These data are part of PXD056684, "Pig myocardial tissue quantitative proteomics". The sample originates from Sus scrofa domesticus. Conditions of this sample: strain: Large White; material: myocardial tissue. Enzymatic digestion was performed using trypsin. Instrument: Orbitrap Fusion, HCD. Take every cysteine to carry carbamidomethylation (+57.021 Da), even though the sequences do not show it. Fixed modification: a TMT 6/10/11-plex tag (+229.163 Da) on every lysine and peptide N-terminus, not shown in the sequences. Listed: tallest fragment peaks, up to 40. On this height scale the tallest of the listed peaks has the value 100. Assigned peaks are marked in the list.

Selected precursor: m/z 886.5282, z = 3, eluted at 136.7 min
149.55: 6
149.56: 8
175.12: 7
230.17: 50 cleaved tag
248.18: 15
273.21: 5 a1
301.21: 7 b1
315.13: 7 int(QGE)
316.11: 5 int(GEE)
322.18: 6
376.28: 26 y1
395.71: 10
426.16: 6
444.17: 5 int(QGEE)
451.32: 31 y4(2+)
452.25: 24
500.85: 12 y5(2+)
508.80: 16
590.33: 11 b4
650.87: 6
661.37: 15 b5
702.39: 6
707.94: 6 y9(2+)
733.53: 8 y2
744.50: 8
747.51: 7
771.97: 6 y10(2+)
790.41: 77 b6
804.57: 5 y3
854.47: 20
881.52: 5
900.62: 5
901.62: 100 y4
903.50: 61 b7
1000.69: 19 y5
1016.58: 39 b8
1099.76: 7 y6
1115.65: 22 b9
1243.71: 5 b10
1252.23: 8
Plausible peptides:
* ATSTAELLVQGEEVVPAKK [confident, 99%]
PTMs: only the fixed ones
Elemental formula: C110[13C]12H208N25[15N]3O36
Error: +0.3 ppm
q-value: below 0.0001
Observed mass: 2656.563 Da
Order not fixed by the main ion series: T2-T4, G11-E13